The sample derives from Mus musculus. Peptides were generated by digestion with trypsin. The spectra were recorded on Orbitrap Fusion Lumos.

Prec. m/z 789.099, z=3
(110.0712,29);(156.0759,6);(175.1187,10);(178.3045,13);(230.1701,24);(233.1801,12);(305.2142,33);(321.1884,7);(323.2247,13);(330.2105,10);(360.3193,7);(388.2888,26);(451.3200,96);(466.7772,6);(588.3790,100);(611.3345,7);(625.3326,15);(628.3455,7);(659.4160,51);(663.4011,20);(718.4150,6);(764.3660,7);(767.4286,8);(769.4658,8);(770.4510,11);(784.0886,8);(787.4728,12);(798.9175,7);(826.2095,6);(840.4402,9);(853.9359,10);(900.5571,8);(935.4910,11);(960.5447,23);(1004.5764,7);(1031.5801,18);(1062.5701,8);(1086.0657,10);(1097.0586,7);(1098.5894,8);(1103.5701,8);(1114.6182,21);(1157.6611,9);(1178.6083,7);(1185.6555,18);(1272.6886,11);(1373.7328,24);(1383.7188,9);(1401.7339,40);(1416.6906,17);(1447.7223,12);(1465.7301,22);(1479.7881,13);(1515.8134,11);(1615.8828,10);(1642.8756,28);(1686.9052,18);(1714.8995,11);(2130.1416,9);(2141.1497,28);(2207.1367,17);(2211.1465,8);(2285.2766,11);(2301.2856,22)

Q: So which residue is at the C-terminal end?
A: Lysine [K].

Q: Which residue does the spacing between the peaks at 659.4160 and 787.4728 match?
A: Observed 128.0568, residue mass 128.0586, matched to glutamine (Q).

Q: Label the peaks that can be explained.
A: [(110.0712, "imm(H)"), (305.2142, "cleaved tag"), (330.2105, "y3++"), (451.3200, "y1+"), (588.3790, "y2+"), (625.3326, "b8++"), (659.4160, "y3+"), (718.4150, "b3+"), (769.4658, "y4-H2O+"), (770.4510, "y4-NH3+"), (787.4728, "y4+"), (853.9359, "b12++"), (900.5571, "y5+"), (960.5447, "b5+"), (1031.5801, "b6+"), (1114.6182, "b7-CH4SO+"), (1178.6083, "b7+"), (1185.6555, "b8-CH4SO+"), (1272.6886, "b9-CH4SO+"), (1401.7339, "b10-CH4SO+"), (1447.7223, "b10-H2O+"), (1465.7301, "b10+"), (1642.8756, "b12-CH4SO+")]

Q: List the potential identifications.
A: [TMTpro]-RQELEAM[Oxidation]ASELQAHK[TMTpro] [firm]

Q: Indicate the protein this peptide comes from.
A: Periplakin (Ppl, Q9R269), residues 650 to 664.

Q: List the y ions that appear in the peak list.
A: y1, y2, y3, y4 and y5.

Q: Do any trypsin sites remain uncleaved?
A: 1, C-terminal to R1.